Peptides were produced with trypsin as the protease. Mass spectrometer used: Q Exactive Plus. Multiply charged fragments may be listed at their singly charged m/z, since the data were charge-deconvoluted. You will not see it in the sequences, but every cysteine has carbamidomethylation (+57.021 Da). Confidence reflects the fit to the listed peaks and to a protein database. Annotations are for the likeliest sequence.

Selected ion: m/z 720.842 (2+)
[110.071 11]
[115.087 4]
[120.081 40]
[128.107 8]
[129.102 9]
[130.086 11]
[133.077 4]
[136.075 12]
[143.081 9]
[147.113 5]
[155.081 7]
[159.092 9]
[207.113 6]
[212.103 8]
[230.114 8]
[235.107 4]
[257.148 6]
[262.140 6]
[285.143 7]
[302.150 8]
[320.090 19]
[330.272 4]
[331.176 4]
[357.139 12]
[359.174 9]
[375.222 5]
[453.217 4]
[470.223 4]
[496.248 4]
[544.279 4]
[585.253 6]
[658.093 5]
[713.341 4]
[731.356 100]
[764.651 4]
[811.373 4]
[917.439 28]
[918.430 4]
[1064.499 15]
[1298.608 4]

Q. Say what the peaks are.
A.
* 115.087 = a2
* 120.081 = immonium F
* 129.102 = y1-H2O
* 130.086 = y1-NH3
* 143.081 = b2
* 147.113 = y1
* 155.081 = int PG
* 159.092 = immonium W
* 207.113 = int SF-CO
* 212.103 = b3-H2O
* 230.114 = b3
* 235.107 = int SF
* 262.140 = y2
* 357.139 = int PGSD
* 359.174 = b4-H2O
* 375.222 = y3
* 470.223 = int PGSDI
* 585.253 = int PGSDID
* 713.341 = y7-H2O
* 731.356 = y7
* 917.439 = y8
* 1064.499 = y9
* 1298.608 = y11

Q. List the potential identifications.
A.
1. AASFFWPGSDIDK	high

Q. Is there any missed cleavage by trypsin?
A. Zero.

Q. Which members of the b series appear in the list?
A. b2 and b3.